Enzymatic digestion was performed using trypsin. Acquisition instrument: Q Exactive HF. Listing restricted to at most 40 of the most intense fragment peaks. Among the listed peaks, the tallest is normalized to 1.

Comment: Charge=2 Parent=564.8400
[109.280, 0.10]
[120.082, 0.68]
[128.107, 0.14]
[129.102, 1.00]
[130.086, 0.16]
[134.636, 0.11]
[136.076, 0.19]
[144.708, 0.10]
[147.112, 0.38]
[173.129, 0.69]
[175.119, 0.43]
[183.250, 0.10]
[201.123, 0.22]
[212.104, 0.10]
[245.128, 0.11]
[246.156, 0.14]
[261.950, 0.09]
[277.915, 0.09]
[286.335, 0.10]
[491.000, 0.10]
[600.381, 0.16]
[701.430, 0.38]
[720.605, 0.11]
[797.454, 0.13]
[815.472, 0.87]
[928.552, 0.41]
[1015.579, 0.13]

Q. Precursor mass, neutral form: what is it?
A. The calculation (m/z − 1.00728) × 2 returns 1127.665 Da.

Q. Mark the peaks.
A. 815.472 -> y7, 173.129 -> a2, 175.119 -> y1, 928.552 -> y8, 701.430 -> y6, 201.123 -> b2, 600.381 -> y5, 246.156 -> y2, 797.454 -> y7-H2O, 1015.579 -> y9

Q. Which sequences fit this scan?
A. LSINTQLLAR (very strong, 99%)